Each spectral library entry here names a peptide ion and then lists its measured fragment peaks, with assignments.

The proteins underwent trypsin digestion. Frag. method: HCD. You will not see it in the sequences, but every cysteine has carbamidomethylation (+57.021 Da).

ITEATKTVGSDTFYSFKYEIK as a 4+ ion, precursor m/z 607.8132
152.107 5
169.133 4
173.092 5 int(AT)
173.128 11 int(TV-CO)
187.144 50 a2
197.128 11 b2-H2O
201.087 4 int(EA)
201.123 5 int(TV)
203.102 16 int(TE-CO)
207.113 4
213.087 3 int(TE-H2O)
215.139 45 b2
221.129 4
225.043 4
230.150 9 int(TK)
231.097 19 int(TE)
239.095 4
260.197 26 y2
276.170 5 int(FK)
283.144 4
293.113 7 int(YE)
302.135 6 int(TEA)
326.171 6 b3-H2O
371.229 4 y3-H2O
380.161 4
389.240 4 y3
421.209 4 int(KYE)
513.267 6
531.277 4
539.283 5 y8++
552.304 12 y4
579.792 6
603.310 27 precursor-H2O++++
603.560 37 precursor-NH3++++
612.819 4 y9++
638.661 4
655.307 9
672.344 6
680.397 8 y5
689.336 5
695.688 17 y18+++
696.023 25 y18+++ iso1
720.854 4 y11++
732.699 12
738.703 100 y19+++
766.381 8
768.392 4
772.385 78 y20+++
775.711 6
792.883 22 y13++
818.368 5
827.464 8 y6
842.417 8 y14++
892.937 10 y15++
893.443 12 y15++ iso1
914.497 24 y7
956.987 5 y16++
972.464 5
977.957 4
990.471 7
1008.011 3
1073.510 4
1077.561 23 y8
1224.628 6 y9
Confidence: 99%